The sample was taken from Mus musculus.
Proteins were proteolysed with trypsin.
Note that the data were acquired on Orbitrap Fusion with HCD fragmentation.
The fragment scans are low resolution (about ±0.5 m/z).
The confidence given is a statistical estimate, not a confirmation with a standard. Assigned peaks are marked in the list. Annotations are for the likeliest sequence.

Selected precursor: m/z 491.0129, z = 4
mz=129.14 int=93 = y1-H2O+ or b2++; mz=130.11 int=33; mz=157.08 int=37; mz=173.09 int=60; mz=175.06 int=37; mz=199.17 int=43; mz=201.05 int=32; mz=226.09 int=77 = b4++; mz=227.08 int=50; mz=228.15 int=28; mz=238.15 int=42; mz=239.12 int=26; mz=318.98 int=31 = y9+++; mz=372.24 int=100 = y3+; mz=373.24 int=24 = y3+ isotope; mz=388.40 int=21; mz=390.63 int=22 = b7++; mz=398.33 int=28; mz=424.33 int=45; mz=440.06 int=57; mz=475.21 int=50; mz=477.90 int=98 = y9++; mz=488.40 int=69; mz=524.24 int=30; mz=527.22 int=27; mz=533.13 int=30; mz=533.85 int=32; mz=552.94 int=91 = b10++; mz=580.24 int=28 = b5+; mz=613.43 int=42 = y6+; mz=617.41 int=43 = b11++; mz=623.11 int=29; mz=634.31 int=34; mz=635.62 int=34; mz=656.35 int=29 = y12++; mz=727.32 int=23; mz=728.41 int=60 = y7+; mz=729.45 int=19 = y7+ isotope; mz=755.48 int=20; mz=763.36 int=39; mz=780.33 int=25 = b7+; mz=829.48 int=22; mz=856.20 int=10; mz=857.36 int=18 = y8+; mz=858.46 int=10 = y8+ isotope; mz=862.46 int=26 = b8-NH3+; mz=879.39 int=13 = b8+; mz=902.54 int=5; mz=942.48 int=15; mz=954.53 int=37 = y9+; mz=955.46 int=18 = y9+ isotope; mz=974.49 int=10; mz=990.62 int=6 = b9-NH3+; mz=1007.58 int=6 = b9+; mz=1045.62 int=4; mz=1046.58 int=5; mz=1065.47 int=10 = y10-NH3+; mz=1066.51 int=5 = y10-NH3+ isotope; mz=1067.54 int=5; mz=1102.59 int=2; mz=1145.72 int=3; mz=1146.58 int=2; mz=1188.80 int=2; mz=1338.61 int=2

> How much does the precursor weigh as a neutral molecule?
1960.022 Da, which is the difference m/z − 1.00728 multiplied by 4.

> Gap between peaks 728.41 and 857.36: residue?
The observed gap, 128.95, agrees with the residue mass of glutamate (E), 129.04.

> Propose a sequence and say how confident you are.
QKPPEAEVQPEDGALPKK (almost certain, 99%)

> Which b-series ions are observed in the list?
b4, b5, b7, b8, b9, b10 and b11.

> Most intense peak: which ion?
What appears at m/z 372.24 is y3+, namely the last 3 residues (PKK), charge 1+.

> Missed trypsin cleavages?
Uncut after K17; total 1.